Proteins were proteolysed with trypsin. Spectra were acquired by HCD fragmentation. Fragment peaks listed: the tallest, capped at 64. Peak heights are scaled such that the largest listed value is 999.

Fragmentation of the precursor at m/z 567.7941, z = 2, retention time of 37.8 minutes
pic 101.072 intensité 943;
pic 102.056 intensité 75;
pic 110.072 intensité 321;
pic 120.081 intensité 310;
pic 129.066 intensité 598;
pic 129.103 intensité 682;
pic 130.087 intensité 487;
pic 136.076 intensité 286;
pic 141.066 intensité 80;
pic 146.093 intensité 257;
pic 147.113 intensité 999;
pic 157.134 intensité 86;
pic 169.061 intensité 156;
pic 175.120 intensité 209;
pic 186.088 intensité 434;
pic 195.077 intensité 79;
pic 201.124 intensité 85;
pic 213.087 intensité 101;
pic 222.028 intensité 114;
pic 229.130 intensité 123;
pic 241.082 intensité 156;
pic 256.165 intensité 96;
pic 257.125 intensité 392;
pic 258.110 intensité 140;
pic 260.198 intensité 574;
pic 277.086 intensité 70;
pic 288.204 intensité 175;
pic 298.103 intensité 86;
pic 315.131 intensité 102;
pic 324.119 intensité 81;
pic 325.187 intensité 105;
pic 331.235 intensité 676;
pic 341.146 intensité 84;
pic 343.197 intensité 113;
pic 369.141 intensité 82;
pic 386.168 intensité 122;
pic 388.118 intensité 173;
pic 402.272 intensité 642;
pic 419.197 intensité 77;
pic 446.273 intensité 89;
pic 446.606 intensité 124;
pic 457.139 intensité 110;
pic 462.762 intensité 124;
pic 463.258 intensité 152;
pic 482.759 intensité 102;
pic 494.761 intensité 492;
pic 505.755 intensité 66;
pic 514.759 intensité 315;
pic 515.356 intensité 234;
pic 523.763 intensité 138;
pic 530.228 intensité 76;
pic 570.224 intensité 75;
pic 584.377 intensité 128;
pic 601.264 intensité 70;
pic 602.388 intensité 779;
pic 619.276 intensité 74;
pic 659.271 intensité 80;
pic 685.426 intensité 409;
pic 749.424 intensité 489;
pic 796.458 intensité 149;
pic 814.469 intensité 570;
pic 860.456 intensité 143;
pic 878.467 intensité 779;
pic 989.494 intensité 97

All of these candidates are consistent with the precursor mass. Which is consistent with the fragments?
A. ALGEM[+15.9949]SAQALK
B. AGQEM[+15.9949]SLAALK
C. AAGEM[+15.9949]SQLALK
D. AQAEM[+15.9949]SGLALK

Which one? B, AGQEM[+15.9949]SLAALK. The counts of b and y ions that match are 3 for A, 11 for B, 3 for C and 3 for D.

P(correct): 99%
Identified fragments: 147.113 y1; 101.072 a2; 602.388 y6; 878.467 y8; 129.103 y1-H2O; 331.235 y3; 402.272 y4; 129.066 b2; 260.198 y2; 814.469 y8-CH4SO; 494.761 y9-H2O^2+; 749.424 y7; 130.087 y1-NH3; 186.088 internal-GQ; 685.426 y7-CH4SO; 257.125 b3; 515.356 y5; 860.456 y8-H2O; 258.110 internal-QE; 523.763 y10-NH3^2+; 584.377 y6-H2O; 229.130 a3; 386.168 b4; 343.197 internal-SLAA; 315.131 internal-GQE; 989.494 y9-NH3; 256.165 internal-LAA; 201.124 internal-SL; 369.141 b4-NH3; 419.197 internal-M[+15.9949]SLA; 102.056 E immonium; 277.086 internal-EM[+15.9949]